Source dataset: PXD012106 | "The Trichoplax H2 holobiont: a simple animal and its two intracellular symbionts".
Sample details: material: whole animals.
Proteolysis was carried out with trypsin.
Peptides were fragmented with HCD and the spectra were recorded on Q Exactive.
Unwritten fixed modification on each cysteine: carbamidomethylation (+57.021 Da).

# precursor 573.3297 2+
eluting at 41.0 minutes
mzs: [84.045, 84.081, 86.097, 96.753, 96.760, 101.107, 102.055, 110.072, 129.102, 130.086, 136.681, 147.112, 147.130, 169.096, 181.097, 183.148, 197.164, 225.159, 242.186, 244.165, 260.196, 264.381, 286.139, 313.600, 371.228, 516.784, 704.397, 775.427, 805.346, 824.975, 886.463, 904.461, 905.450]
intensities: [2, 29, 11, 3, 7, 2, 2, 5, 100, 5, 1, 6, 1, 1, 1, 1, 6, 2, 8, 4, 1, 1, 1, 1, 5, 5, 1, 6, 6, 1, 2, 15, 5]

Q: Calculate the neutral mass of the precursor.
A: 1144.645 Da; that is (m/z − 1.00728) times 2.

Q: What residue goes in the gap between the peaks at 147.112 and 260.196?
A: Delta = 113.084; match: leucine or isoleucine (L/I) (residue mass 113.084).

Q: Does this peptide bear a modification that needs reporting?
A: No, there is none to report.

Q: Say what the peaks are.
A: 147.112 -> y1+ +K, 260.196 -> y2+ +I, 704.397 -> y6+, 775.427 -> y7+ +A, 904.461 -> y8+ +E, 516.784 -> y9++ +K, 242.186 -> b2+ +LK, 371.228 -> b3+ +E, 886.463 -> b8+, 129.102 -> y1-H2O+, 130.086 -> y1-NH3+, 225.159 -> b2-NH3+, 84.045 -> immonium E-H2O, 84.081 -> immonium K-NH3, 86.097 -> immonium L/I, 101.107 -> immonium K, 102.055 -> immonium E

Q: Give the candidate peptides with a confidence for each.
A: {"LKEATQNTIK": "99%"}